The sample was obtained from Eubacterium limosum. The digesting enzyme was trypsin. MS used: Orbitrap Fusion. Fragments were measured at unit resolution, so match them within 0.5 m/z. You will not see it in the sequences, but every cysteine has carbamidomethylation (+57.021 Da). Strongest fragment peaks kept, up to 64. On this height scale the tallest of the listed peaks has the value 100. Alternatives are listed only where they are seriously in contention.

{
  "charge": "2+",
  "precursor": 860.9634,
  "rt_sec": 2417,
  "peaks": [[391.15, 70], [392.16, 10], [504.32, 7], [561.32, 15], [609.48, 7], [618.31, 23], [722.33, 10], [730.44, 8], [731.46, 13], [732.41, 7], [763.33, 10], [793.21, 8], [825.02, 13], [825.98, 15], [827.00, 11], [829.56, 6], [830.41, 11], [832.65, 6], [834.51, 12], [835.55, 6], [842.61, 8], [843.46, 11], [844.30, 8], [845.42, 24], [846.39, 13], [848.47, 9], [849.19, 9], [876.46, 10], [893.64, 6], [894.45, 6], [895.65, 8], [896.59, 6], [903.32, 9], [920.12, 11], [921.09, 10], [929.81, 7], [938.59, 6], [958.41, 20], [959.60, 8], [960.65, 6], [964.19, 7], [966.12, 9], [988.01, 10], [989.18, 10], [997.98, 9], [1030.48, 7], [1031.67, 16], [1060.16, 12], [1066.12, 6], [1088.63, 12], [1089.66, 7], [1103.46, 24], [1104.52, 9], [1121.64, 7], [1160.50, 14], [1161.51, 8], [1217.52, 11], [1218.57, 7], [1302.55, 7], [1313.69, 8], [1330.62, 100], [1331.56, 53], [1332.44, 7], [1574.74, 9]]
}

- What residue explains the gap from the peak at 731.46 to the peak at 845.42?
  With a residue mass of 114.04, asparagine (N) matches the gap of 113.96.

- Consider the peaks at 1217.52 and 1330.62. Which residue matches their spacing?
  Gap 113.10: leucine or isoleucine (L/I), residue mass 113.08.

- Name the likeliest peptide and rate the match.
  DIIEEYINIGGIPFK, probability 99%

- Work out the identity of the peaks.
  * 391.15 = y_3
* 504.32 = y_4
* 561.32 = y_5
* 618.31 = y_6
* 731.46 = y_7
* 845.42 = y_8
* 958.41 = y_9
* 1121.64 = y_10
* 763.33 = b_6
* 876.46 = b_7
* 1103.46 = b_9
* 1160.50 = b_10
* 1217.52 = b_11
* 1330.62 = b_12
* 1574.74 = b_14
* 1313.69 = b_12-NH3
* 1302.55 = a_12
* 392.16 = y_3 isotope
* 732.41 = y_7 isotope
* 846.39 = y_8 isotope
* 959.60 = y_9 isotope
* 1161.51 = b_10 isotope
* 1218.57 = b_11 isotope
* 1331.56 = b_12 isotope

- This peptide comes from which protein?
  tRNA modification GTPase MnmE (mnmE, A0AAC9QRX1), residues 264 to 278; number of other genes with the same peptide: 1.

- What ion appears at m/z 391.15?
  Identity of m/z 391.15: y_3 - the last 3 residues (PFK), charge 1+.